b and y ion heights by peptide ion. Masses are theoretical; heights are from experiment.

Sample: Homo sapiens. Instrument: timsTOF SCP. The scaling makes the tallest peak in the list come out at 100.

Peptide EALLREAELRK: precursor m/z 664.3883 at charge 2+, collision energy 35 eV
416.298 80 y3
545.341 25 y4
745.420 100 y6
901.521 56 y7
912.479 64 b8

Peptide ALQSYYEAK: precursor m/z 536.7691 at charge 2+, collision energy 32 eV
313.187 65 b3
347.193 63 y3
510.256 100 y4
673.319 51 y5
760.351 63 y6
888.410 45 y7

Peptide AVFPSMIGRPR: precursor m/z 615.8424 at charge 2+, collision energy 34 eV
272.172 91 y2
318.181 85 b3
428.273 100 y3
485.294 70 y4
816.451 54 y7
913.504 39 y8
959.513 58 b9
1060.572 72 y9

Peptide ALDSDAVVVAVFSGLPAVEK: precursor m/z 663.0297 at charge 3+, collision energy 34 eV
446.261 63 y4
543.314 93 y5
656.398 60 y6
672.320 32 b7
713.419 68 y7
771.388 100 b8
800.451 83 y8
870.457 77 b9

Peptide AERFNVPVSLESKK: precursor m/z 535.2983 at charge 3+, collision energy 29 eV
302.687 50 y5 2+
346.203 97 y6 2+
444.263 100 y8 2+
618.299 47 b5
691.398 12 y6
717.368 34 b6
766.925 47 y13 2+
790.467 51 y7
887.520 44 y8

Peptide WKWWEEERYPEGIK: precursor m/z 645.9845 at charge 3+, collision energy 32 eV
315.182 45 b2
317.218 42 y3
353.692 35 y6 2+
446.261 42 y4
496.264 65 y8 2+
501.261 61 b3
543.314 21 y5
560.785 50 y9 2+
615.788 22 b8 2+
625.307 37 y10 2+
687.340 26 b4
706.377 30 y6
718.346 75 y11 2+
810.367 43 b11 2+
811.386 100 y12 2+
816.383 26 b5
838.878 39 b12 2+
862.478 40 y7
875.433 32 y13 2+
895.420 40 b13 2+
1074.468 25 b7
1249.606 28 y10
1435.685 4 y11

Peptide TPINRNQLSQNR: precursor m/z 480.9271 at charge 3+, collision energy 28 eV
289.162 35 y2
309.172 32 y5 2+
412.722 31 b7 2+
417.220 21 y3
504.252 24 y4
565.295 23 y9 2+
617.337 43 y5
621.837 100 y10 2+
670.363 62 y11 2+
745.395 16 y6
859.438 26 y7

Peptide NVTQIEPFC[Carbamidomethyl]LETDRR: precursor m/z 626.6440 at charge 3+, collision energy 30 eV
331.220 85 y2
661.812 79 y10 2+
718.354 70 y11 2+
782.383 100 y12 2+
782.404 23 b7
832.907 45 y13 2+

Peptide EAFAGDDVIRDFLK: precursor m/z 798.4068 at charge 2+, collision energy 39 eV
260.197 100 y2
348.155 60 b3
407.265 54 y3
419.193 43 b4
522.292 24 y4
678.393 43 y5
706.268 59 b7
791.477 41 y6
805.336 18 b8
890.546 32 y7
1005.573 41 y8
1120.600 51 y9
1177.621 21 y10
1189.548 30 b11
1248.658 22 y11

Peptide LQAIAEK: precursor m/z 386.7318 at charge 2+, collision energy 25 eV
276.155 44 y2
347.193 100 y3
460.277 7 y4
531.314 65 y5
659.372 49 y6

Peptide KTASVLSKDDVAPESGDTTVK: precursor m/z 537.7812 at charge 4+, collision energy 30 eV
230.150 23 b2
246.181 22 y2
301.187 15 b3
347.229 10 y3
354.182 22 y7 2+
388.219 25 b4
448.277 12 y4
465.766 31 b9 2+
467.230 66 y9 2+
487.287 45 b5
502.748 27 y10 2+
523.280 38 b10 2+
563.304 21 y5
572.814 79 b11 2+
600.372 33 b6
608.333 43 b12 2+
620.325 51 y6
687.404 19 b7
707.357 100 y7
721.380 4 b14 2+
731.357 15 y14 2+
815.499 22 b8
836.400 28 y8
930.525 13 b9
933.452 20 y9
1004.490 7 y10
1010.508 12 y20 2+
1045.552 6 b10
1144.621 10 b11

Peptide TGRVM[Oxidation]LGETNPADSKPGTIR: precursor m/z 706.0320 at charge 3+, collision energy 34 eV
336.214 49 y6 2+
437.243 63 y8 2+
446.272 45 y4
481.242 100 b9 2+
521.288 33 y10 2+
538.264 56 b10 2+
543.325 79 y5
561.281 36 b5
578.309 22 y11 2+
628.833 67 y12 2+
671.420 45 y6
679.822 30 b13 2+
721.865 62 y14 2+
723.338 75 b14 2+
731.387 43 b7
758.452 37 y7
778.407 29 y15 2+
860.429 29 b8
864.423 46 b17 2+
873.479 29 y8
944.516 46 y9
961.477 46 b9
1041.569 40 y10
1075.520 31 b10
1243.610 26 b12

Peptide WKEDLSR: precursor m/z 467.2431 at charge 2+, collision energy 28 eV
315.182 41 b2
375.235 31 y3
444.224 22 b3
490.262 26 y4
619.305 100 y5
672.335 25 b5
747.400 68 y6
759.367 18 b6

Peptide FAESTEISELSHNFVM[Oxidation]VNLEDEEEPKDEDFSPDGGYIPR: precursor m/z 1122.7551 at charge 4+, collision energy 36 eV
272.172 94 y2
385.256 81 y3
437.725 100 y8 2+
481.241 82 y9 2+
662.362 14 y6
676.810 88 y12 2+
734.323 46 y13 2+
796.865 70 b14 2+
846.399 67 b15 2+
846.897 67 y15 2+
874.442 32 y8
919.917 62 b16 2+
961.474 40 y9
969.451 70 b17 2+
975.939 39 y17 2+
1026.473 58 b18 2+
1097.974 38 y19 2+
1334.092 62 b23 2+
1398.613 56 b24 2+